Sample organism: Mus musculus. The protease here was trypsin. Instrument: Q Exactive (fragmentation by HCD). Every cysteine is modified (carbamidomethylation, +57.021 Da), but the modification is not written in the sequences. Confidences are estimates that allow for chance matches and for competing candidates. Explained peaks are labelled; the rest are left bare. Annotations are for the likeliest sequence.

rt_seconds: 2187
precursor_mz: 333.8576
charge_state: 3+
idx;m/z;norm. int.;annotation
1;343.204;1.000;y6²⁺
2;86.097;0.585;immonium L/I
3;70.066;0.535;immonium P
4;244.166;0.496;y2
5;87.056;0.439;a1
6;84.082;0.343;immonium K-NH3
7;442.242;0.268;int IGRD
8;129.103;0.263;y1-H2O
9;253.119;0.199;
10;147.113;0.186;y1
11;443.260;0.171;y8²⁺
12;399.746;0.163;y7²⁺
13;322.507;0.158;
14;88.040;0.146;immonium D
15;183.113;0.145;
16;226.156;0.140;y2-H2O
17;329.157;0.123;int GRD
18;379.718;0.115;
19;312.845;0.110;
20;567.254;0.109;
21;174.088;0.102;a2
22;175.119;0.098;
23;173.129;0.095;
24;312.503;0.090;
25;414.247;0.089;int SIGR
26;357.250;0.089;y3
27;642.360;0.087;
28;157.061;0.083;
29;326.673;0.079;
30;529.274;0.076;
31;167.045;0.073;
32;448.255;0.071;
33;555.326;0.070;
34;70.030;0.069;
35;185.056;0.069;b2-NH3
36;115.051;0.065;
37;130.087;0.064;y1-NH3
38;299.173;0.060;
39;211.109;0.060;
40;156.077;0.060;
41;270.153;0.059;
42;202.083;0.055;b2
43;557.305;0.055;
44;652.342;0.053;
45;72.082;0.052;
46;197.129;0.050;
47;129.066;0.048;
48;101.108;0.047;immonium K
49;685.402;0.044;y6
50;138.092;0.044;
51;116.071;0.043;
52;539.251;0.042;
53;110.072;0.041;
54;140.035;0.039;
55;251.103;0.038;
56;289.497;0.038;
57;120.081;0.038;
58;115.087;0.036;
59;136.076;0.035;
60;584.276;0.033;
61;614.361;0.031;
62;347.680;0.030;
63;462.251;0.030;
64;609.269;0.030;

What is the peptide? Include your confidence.
NSIGRDIPK
Estimated probability: 0.99